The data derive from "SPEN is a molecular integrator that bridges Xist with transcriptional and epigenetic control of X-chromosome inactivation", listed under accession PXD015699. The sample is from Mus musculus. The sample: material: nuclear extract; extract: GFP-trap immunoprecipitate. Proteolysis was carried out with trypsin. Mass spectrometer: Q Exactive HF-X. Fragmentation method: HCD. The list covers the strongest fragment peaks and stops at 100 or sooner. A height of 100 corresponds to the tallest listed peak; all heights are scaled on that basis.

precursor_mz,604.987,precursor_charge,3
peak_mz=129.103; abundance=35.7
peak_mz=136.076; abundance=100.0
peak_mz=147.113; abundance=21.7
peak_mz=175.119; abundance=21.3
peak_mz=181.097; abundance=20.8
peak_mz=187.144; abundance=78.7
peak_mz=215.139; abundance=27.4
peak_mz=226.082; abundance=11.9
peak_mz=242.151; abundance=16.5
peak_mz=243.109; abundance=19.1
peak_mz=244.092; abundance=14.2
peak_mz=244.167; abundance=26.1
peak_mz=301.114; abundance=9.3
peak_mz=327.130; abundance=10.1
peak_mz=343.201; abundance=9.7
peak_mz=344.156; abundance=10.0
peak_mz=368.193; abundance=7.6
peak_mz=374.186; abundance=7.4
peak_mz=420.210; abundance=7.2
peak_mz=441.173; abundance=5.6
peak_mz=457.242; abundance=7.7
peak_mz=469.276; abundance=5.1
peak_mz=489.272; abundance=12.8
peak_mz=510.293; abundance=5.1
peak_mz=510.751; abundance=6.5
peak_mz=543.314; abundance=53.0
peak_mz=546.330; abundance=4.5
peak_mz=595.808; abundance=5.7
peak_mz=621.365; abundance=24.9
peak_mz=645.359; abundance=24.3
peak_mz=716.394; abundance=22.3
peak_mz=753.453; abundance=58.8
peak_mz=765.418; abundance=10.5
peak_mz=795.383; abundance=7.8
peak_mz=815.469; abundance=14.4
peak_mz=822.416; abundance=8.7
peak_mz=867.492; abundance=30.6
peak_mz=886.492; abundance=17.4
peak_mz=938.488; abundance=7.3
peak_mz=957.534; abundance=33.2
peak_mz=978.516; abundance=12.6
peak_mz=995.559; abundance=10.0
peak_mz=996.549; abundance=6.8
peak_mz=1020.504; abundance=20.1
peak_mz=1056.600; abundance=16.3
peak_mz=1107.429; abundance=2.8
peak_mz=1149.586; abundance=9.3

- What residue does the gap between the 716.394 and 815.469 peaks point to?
  They sit 99.075 apart, and that matches valine (V) (residue mass 99.068).

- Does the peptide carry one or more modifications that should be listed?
  Negative.

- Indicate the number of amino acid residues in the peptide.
  A total of 21 residues.

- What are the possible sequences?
  AGDGASAGGLVAAVAPKGSEK
Reliability: 0.99
Other contenders: none in contention

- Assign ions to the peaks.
  * 129.103 = y1-H2O
* 147.113 = y1
* 226.082 = b3-H2O
* 242.151 = VAA internal
* 244.092 = b3
* 301.114 = b4
* 420.210 = y4
* 441.173 = b6-H2O
* 645.359 = y6
* 716.394 = y7
* 815.469 = y8
* 886.492 = y9
* 957.534 = y10
* 1056.600 = y11
Probably co-isolated: TLQNPLPTTPK, 2+, precursor 605.34. Ions: b2 215.139, y2 244.167, b3 343.201, b4 457.242, y5 543.314, y7 753.453, y8 867.492